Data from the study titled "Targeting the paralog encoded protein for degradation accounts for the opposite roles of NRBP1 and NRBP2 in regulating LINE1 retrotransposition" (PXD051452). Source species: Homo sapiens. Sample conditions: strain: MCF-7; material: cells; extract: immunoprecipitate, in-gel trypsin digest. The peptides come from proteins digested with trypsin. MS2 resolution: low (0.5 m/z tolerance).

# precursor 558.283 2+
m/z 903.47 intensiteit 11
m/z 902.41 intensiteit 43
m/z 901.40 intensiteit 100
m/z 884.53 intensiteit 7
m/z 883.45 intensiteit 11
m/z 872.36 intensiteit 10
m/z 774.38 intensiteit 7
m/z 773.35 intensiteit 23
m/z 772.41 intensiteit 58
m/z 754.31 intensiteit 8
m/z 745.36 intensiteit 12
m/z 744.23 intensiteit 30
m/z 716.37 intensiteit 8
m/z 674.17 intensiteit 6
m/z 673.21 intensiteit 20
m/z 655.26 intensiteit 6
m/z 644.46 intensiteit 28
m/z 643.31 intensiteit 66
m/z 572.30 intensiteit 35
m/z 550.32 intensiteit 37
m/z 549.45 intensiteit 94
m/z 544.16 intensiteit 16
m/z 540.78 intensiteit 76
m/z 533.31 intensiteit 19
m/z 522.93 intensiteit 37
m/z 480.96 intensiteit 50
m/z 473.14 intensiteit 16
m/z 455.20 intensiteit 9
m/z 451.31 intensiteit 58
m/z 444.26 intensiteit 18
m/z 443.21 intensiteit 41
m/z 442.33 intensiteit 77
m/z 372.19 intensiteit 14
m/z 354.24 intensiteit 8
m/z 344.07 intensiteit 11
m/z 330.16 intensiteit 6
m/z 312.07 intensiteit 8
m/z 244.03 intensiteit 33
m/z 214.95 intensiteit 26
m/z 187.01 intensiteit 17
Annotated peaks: 244.03 = y(2), 372.19 = y(3), 572.30 = y(5), 643.31 = y(6), 772.41 = y(7), 901.40 = y(8), 451.31 = y(8) 2+, 522.93 = y(9) 2+, 214.95 = b(2), 344.07 = b(3), 473.14 = b(4), 544.16 = b(5), 673.21 = b(6), 744.23 = b(7), 872.36 = b(8), 354.24 = y(3)-H2O, 754.31 = y(7)-H2O, 883.45 = y(8)-H2O, 455.20 = b(4)-H2O, 655.26 = b(6)-H2O, 187.01 = a(2), 716.37 = a(7), 549.45 = prec-H2O 2+, 644.46 = y(6) iso1, 674.17 = b(6) iso1, 745.36 = b(7) iso1, 773.35 = y(7) iso1, 884.53 = y(8)-H2O iso1, 902.41 = y(8) iso1
Plausible peptides:
1. AE(+14.02)EEAEAKPK - 90%
Formula: C47H78N12O19 | Bond coverage: 8 of 9 | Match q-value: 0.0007 | Source protein: Probable ATP-dependent RNA helicase DDX23 (DDX23, Q9BUQ8) | Residues: 153-162 | Neutral mass: 1114.551 Da | Order not fixed by the main ion series: P9-K10